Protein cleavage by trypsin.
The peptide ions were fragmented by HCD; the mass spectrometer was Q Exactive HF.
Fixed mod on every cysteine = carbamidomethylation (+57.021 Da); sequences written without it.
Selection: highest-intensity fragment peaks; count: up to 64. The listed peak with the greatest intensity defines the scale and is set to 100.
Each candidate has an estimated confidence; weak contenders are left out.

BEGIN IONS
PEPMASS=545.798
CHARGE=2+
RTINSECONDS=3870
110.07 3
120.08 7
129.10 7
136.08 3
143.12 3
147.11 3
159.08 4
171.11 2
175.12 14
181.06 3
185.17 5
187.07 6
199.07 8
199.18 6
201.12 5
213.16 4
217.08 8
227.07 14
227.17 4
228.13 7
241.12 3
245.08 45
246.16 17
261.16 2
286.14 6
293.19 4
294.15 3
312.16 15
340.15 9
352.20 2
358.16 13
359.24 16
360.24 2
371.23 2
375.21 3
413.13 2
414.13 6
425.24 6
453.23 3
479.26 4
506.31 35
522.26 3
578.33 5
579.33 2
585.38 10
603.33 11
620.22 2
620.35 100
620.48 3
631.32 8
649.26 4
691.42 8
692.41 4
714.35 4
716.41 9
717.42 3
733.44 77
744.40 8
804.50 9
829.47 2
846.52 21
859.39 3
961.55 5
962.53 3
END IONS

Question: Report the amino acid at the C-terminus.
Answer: R = arginine.

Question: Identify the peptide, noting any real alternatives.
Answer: {"EDILNFLAR": "very strong"}

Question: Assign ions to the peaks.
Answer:
m/z 620.35: y5
m/z 733.44: y6
m/z 245.08: b2
m/z 506.31: y4
m/z 846.52: y7
m/z 246.16: y2
m/z 359.24: y3
m/z 175.12: y1
m/z 227.07: b2-H2O
m/z 358.16: b3
m/z 603.33: y5-NH3
m/z 716.41: y6-NH3
m/z 340.15: b3-H2O
m/z 217.08: a2
m/z 228.13: int(LN)
m/z 120.08: Imm-F
m/z 199.18: int(IL-CO)
m/z 961.55: y8
m/z 227.17: int(IL)
m/z 714.35: b6-H2O
m/z 375.21: int(LNF)
m/z 453.23: b4-H2O

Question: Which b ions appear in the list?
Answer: b2 and b3.